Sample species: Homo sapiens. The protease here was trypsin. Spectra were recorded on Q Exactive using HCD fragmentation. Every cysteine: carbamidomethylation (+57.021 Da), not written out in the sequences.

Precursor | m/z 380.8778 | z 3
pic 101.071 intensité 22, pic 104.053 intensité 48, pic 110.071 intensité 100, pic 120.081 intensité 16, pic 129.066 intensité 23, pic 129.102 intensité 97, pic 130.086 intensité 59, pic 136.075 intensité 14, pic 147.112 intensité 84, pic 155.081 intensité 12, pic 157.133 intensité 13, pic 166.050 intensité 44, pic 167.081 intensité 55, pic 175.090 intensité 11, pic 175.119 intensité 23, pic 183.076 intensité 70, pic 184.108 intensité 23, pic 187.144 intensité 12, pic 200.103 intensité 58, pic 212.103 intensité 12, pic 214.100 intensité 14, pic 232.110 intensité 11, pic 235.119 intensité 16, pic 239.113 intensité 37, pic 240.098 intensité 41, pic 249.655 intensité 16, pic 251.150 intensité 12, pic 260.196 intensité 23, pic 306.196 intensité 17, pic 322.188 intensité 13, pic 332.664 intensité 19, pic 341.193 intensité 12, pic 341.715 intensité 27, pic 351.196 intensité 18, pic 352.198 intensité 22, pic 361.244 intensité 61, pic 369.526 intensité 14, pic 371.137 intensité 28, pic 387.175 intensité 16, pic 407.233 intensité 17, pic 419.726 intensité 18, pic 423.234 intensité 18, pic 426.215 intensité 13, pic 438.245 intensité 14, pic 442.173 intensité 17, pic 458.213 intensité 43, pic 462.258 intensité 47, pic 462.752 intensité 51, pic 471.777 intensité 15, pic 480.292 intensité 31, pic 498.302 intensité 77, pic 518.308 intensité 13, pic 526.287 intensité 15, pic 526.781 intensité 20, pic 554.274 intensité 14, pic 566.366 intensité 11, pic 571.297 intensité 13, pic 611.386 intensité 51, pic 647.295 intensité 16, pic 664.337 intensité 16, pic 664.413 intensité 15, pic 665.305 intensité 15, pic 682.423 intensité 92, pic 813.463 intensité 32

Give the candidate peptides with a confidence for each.
AQQMALHTLK [almost certain, 99%]

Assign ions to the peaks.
[(110.071, "immonium H"), (129.102, "y1-H2O"), (682.423, "y6"), (147.112, "y1"), (498.302, "y4"), (183.076, "b2-NH3"), (361.244, "y3"), (130.086, "y1-NH3"), (200.103, "b2"), (611.386, "y5"), (462.752, "y8-NH3^2+"), (104.053, "immonium M"), (462.258, "y8-H2O^2+"), (239.113, "int(HT)"), (813.463, "y7"), (480.292, "y4-H2O"), (341.715, "y6^2+"), (260.196, "y2"), (101.071, "immonium Q"), (352.198, "int(LHT)"), (526.781, "y9-NH3^2+"), (423.234, "int(ALHT)"), (407.233, "y7^2+"), (306.196, "y5^2+"), (442.173, "b4-NH3"), (249.655, "y4^2+"), (664.413, "y6-H2O"), (526.287, "y9-H2O^2+"), (322.188, "int(ALH)"), (251.150, "int(LH)")]

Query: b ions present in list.
b2.